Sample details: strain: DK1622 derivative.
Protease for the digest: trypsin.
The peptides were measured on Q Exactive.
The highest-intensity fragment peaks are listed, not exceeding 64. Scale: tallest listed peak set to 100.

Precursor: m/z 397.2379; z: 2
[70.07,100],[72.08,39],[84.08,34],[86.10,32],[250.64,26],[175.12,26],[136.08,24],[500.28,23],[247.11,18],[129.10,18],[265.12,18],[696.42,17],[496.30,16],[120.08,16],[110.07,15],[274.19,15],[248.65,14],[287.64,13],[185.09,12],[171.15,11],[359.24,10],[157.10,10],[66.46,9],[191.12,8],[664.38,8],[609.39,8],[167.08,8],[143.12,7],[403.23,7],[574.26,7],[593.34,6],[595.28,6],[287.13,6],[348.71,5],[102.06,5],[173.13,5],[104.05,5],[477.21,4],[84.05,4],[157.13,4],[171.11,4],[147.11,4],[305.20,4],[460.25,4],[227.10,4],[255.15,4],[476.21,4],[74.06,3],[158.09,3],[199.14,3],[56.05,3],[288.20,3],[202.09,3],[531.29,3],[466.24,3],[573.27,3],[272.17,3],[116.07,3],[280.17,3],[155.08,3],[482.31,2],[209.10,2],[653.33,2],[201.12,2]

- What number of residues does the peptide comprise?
  7 residues long.

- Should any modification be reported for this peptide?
  No, nothing to report.

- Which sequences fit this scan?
  PSLHALR
Conf.: 0.99

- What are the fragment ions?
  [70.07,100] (immonium P),[72.08,39] (n/a),[84.08,34] (n/a),[86.10,32] (immonium L/I),[250.64,26] (n/a),[175.12,26] (y1),[136.08,24] (n/a),[500.28,23] (n/a),[247.11,18] (n/a),[129.10,18] (n/a),[265.12,18] (n/a),[696.42,17] (y6),[496.30,16] (y4),[120.08,16] (n/a),[110.07,15] (immonium H),[274.19,15] (n/a),[248.65,14] (y4++),[287.64,13] (n/a),[185.09,12] (b2),[171.15,11] (n/a),[359.24,10] (y3),[157.10,10] (a2),[66.46,9] (n/a),[191.12,8] (n/a),[664.38,8] (n/a),[609.39,8] (y5),[167.08,8] (b2-H2O),[143.12,7] (n/a),[403.23,7] (n/a),[574.26,7] (n/a),[593.34,6] (n/a),[595.28,6] (n/a),[287.13,6] (n/a),[348.71,5] (y6++),[102.06,5] (n/a),[173.13,5] (int SL-CO),[104.05,5] (n/a),[477.21,4] (n/a),[84.05,4] (n/a),[157.13,4] (n/a),[171.11,4] (n/a),[147.11,4] (n/a),[305.20,4] (y5++),[460.25,4] (n/a),[227.10,4] (n/a),[255.15,4] (n/a),[476.21,4] (n/a),[74.06,3] (n/a),[158.09,3] (y1-NH3),[199.14,3] (n/a),[56.05,3] (n/a),[288.20,3] (y2),[202.09,3] (n/a),[531.29,3] (n/a),[466.24,3] (n/a),[573.27,3] (n/a),[272.17,3] (n/a),[116.07,3] (n/a),[280.17,3] (b3-H2O),[155.08,3] (n/a),[482.31,2] (n/a),[209.10,2] (int HA),[653.33,2] (n/a),[201.12,2] (int SL)

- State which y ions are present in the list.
  y1, y2, y3, y4, y5 and y6.

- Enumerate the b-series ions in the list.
  b2.

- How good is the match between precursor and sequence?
  Expected m/z 397.2376; deviation +0.8 ppm.

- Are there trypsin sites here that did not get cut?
  The peptide contains none.